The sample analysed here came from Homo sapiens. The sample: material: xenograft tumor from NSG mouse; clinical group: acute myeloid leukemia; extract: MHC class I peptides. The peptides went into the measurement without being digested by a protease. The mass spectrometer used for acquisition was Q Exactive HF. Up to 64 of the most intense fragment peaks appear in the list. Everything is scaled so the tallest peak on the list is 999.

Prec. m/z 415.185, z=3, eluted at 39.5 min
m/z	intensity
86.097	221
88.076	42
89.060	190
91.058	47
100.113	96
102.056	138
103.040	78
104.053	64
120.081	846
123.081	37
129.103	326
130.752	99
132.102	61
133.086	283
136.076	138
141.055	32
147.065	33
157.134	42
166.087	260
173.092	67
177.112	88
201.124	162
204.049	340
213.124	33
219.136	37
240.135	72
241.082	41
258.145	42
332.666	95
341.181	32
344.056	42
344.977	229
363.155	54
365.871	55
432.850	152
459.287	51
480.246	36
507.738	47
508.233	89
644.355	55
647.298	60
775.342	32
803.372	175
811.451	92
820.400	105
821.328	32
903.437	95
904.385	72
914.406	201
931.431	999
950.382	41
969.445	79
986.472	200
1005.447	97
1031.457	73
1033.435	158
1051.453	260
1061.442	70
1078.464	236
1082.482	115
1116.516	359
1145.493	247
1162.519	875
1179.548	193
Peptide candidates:
1) KEEEMRQM[Oxidation]F, probability 0.90
Modified residues: oxidation on M8
Explained intensity: 36%
Cleavages seen: 4 of 8
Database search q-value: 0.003
Precursor neutral mass: 1242.533 Da
Peak labels:
* 166.09 = y1
* 258.15 = b2
* 803.37 = b6
* 931.43 = b7
* 1078.46 = b8
* 1051.45 = y8-CH4SO
* 240.14 = b2-H2O
* 914.41 = b7-NH3
* 1061.44 = b8-NH3
* 903.44 = a7
* 102.06 = imm E
* 104.05 = imm M
* 120.08 = imm F